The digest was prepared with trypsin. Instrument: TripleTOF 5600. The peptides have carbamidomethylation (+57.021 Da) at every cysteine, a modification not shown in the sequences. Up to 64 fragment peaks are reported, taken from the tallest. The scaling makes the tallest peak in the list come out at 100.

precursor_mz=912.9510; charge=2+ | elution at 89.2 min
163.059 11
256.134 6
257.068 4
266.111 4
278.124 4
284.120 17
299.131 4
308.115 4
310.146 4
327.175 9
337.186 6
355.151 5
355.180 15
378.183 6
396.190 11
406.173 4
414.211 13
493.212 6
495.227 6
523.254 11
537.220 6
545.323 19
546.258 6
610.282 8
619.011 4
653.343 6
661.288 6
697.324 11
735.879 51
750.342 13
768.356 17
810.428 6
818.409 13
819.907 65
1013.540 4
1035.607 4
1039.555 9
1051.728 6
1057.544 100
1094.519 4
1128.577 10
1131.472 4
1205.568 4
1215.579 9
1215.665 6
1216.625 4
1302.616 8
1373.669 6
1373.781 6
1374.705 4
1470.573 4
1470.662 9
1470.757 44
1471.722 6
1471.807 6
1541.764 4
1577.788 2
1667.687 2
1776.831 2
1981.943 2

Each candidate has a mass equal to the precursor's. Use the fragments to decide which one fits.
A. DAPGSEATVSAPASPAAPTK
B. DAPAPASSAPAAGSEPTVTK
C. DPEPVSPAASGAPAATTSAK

Best fit: B
Match counts for b and y ions: 3 for A, 14 for B and 0 for C.

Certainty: very high
Peak annotations: 545.32 [y5], 818.41 [y8], 1057.54 [y11], 1128.58 [y12], 1302.62 [y14], 1373.67 [y15], 1470.76 [y16], 735.88 [y16^2], 1541.76 [y17], 819.91 [y18^2], 284.12 [b3], 523.25 [b6], 610.28 [b7], 697.32 [b8], 768.36 [b9], 1039.56 [y11-18], 266.11 [b3-18], 750.34 [b9-18], 256.13 [a3], 337.19 [int. APAP]